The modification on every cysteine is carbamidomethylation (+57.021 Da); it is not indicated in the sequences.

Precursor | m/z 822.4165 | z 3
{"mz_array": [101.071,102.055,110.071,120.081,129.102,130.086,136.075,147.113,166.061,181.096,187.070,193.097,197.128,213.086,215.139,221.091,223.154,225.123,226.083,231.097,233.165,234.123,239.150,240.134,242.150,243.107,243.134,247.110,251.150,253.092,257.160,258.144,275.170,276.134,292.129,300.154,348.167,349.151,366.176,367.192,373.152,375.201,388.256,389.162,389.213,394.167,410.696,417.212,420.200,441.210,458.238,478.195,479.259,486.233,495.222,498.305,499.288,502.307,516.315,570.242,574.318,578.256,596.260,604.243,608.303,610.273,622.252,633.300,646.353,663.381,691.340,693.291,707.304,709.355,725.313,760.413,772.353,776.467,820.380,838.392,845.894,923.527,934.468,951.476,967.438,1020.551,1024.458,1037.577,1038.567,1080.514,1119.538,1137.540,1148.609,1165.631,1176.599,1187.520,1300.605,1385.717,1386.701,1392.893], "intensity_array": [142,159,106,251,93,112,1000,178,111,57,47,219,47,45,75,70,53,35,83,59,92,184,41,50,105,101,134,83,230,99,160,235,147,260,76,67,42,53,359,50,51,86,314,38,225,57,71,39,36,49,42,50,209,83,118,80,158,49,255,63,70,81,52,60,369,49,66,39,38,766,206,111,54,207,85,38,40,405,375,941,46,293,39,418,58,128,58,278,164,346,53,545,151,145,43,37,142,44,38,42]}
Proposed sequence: IHDLETELEGYQNFIFQLQK
Probability correct: 99%
Mods: none | Formula: C113H169N27O35 | Error: +0.1 ppm
Assigned peaks: 101.071 -> imm(Q), 102.055 -> imm(E), 110.071 -> imm(H), 120.081 -> imm(F), 129.102 -> y1-H2O, 130.086 -> y1-NH3, 136.075 -> imm(Y), 147.113 -> y1, 187.070 -> int. EG, 193.097 -> int. GY-CO, 213.086 -> int. ET-H2O, 215.139 -> int. LE-CO, 221.091 -> int. GY, 223.154 -> a2, 225.123 -> int. LE-H2O, 231.097 -> int. ET, 240.134 -> b4++, 242.150 -> int. QL, 243.107 -> int. QN, 243.134 -> int. LE, 251.150 -> b2, 253.092 -> int. HD, 257.160 -> y2-H2O, 258.144 -> y2-NH3, 275.170 -> y2, 276.134 -> int. FQ, 292.129 -> int. YQ, 300.154 -> int. LEG, 348.167 -> b3-H2O, 349.151 -> int. GYQ, 366.176 -> b3, 375.201 -> int. NFI, 388.256 -> y3, 410.696 -> b7-H2O++, 478.195 -> int. EGYQ, 479.259 -> b4, 495.222 -> int. HDLE, 498.305 -> y4-H2O, 499.288 -> y4-NH3, 516.315 -> y4, 608.303 -> b5, 646.353 -> y5-NH3, 663.381 -> y5, 691.340 -> b6-H2O, 709.355 -> b6, 776.467 -> y6, 820.380 -> b7-H2O, 838.392 -> b7, 923.527 -> y7, 951.476 -> b8, 1020.551 -> y8-NH3, 1037.577 -> y8, 1080.514 -> b9, 1119.538 -> b10-H2O, 1137.540 -> b10, 1148.609 -> y9-NH3, 1165.631 -> y9, 1300.605 -> b11, 1385.717 -> y11

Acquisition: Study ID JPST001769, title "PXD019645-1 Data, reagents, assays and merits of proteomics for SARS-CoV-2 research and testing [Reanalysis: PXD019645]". The digestion used trypsin. Spectra from Orbitrap Fusion Lumos.